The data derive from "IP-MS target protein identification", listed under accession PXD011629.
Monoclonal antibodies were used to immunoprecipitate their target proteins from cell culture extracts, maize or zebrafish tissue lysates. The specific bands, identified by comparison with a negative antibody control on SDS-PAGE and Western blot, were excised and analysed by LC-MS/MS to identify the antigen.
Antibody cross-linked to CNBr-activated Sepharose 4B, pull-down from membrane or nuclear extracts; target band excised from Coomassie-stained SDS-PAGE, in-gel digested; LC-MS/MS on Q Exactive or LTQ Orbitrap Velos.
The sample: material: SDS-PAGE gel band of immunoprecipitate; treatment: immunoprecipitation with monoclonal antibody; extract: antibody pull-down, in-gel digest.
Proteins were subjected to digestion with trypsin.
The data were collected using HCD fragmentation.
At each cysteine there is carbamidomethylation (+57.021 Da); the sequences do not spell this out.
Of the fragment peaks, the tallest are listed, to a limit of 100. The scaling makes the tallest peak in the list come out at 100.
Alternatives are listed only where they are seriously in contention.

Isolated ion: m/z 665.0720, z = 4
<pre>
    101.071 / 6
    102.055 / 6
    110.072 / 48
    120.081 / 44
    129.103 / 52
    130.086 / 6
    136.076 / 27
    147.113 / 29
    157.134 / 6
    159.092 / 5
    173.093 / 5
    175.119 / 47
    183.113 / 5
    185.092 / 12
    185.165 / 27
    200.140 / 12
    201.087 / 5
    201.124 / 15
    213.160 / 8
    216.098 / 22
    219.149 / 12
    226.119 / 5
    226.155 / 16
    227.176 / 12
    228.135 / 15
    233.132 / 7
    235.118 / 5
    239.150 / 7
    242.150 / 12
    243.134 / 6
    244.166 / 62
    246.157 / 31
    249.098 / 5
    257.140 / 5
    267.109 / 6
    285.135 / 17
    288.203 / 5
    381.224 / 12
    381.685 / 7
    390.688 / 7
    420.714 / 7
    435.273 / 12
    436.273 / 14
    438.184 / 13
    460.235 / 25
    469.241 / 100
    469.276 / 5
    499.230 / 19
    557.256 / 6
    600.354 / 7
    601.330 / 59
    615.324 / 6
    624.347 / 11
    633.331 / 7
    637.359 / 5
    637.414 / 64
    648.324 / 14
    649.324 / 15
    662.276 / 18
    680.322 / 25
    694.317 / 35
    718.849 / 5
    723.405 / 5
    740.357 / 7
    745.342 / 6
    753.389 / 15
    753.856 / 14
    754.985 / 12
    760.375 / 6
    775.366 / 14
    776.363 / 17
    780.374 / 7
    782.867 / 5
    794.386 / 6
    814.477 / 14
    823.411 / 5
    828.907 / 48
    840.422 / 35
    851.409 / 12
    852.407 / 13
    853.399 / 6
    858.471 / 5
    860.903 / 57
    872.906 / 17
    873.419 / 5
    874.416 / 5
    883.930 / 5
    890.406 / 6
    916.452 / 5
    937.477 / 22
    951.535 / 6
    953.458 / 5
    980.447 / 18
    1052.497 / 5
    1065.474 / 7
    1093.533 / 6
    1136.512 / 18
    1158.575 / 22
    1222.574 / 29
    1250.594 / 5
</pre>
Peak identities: 102.055 is E immonium | 110.072 is H immonium | 120.081 is b2-NH3²⁺ | 129.103 is y1-H2O | 130.086 is y1-NH3 | 147.113 is y1 | 173.093 is internal AE-CO | 185.092 is internal PS | 201.087 is internal AE | 226.155 is y2-H2O | 235.118 is internal HP | 239.150 is b2-NH3 | 243.134 is internal EI | 244.166 is y2 | 249.098 is internal EH-H2O | 257.140 is internal HF-CO | 267.109 is internal EH | 285.135 is internal HF | 381.224 is y3 | 381.685 is b6-H2O²⁺ | 390.688 is b6²⁺ | 420.714 is y7²⁺ | 460.235 is y8-H2O²⁺ | 469.241 is y8²⁺ | 499.230 is internal HFVD | 557.256 is internal PSEKD | 615.324 is b5-H2O | 624.347 is y5 | 633.331 is b5 | 680.322 is b11²⁺ | 694.317 is internal PSEKDH | 745.342 is b12-NH3²⁺ | 753.389 is y6 | 753.856 is b12²⁺ | 780.374 is b6 | 782.867 is y13²⁺ | 794.386 is b13-H2O²⁺ | 823.411 is a7 | 840.422 is y7 | 851.409 is b7 | 852.407 is b7 M+1 | 853.399 is y21³⁺ | 860.903 is b14²⁺ | 916.452 is b8-CH4SO | 937.477 is y8 | 980.447 is b8 | 1052.497 is y9 | 1093.533 is b9 | 1158.575 is b10-CH4SO | 1222.574 is b10
Candidate: VREFTM(+15.99)AEIEHFVDPSEKDHPK (0.99)
Mods: oxidation on M6
Elemental formula: C117H177N31O38S
Matched intensity: 55%
Bond coverage: 17 of 21
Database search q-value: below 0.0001
Source protein: Glycine--tRNA ligase (GARS1, P41250)
Residues: 343-364
Species: Homo sapiens
Observed mass: 2656.259 Da